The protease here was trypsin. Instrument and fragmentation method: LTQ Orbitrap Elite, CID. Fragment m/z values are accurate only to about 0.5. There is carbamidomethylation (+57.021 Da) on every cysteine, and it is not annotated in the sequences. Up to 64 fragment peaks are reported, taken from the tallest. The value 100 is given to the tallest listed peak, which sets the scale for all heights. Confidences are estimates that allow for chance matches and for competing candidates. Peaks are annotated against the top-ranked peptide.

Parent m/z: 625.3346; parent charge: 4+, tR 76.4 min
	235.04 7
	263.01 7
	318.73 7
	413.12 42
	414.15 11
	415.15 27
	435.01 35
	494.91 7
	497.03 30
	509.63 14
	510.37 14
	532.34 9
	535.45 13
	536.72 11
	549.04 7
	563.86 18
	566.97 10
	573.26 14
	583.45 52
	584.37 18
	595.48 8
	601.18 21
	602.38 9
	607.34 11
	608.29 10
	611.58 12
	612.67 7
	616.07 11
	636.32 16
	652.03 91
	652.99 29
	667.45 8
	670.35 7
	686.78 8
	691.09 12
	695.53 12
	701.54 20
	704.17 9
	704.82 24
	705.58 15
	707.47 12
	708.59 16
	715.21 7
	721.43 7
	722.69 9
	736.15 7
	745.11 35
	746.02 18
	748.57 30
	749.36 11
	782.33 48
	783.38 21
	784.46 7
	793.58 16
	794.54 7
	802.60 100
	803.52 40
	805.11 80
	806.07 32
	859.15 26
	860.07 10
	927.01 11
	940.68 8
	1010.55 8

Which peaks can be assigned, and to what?
y12²⁺ 802.60
y9²⁺ 652.03
y8²⁺ 583.45
b6 782.33
y9³⁺ 435.01
y11²⁺ 745.11
y17³⁺ 748.57
y13²⁺ 859.15
b6 M+1 783.38
y10²⁺ 701.54
y13³⁺ 573.26
y12³⁺ 535.45
b4 532.34
b14³⁺ 595.48
b11²⁺ 667.45
b8 1010.55
y14²⁺ 940.68
y5 715.21

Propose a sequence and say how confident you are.
RVYISYLDSVHFFRPK[Acetyl]CLR
P(correct): 99%
Close rivals: none found